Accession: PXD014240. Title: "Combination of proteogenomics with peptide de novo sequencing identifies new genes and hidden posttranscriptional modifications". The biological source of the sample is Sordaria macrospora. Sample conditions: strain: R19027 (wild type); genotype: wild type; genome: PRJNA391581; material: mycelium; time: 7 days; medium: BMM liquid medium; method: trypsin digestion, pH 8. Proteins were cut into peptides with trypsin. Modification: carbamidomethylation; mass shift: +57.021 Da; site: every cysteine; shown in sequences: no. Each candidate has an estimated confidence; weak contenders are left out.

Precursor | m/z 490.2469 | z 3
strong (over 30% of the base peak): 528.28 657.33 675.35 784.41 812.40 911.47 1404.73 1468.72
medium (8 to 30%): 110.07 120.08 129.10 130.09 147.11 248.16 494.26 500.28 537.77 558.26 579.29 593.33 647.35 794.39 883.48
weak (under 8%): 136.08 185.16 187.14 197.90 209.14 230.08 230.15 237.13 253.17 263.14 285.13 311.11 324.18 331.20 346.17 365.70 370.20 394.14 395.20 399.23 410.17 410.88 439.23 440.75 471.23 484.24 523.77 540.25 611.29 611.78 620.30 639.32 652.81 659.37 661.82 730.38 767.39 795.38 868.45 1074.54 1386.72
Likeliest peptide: LREEFHVYM[Oxidation]TK [99%]
Modifications: oxidation on M9 | Calculated mass: 1467.7180 Da | Mass error: +0.6 ppm | Bond coverage: 8 of 10 | From protein: Aspartate aminotransferase (SMACR_01203, A0A8S8ZXZ0) | Protein positions: 442-452
Ion assignments:
imm F	120.08
y1-H2O	129.10
y1-NH3	130.09
imm Y	136.08
y1	147.11
internal-HV-CO	209.14
y2-H2O	230.15
internal-HV	237.13
y2	248.16
b2-NH3	253.17
internal-VY	263.14
internal-FH	285.13
internal-YM[Oxidation]	311.11
y3-CH4SO	331.20
y3	395.20
b3	399.23
internal-VYM[Oxidation]	410.17
y7-CH4SO++	439.23
y7++	471.23
prec-H2O+++	484.24
y4-CH4SO	494.26
a4	500.28
b4	528.28
b8++	537.77
y4-H2O	540.25
y4	558.26
y5-CH4SO	593.33
b9++	611.29
y5-H2O	639.32
a5	647.35
b10-H2O++	652.81
y5	657.33
b10++	661.82
b5	675.35
a6	784.41
y6	794.39
b6-NH3	795.38
b6	812.40
a7	883.48
b7	911.47
b8	1074.54
prec	1468.72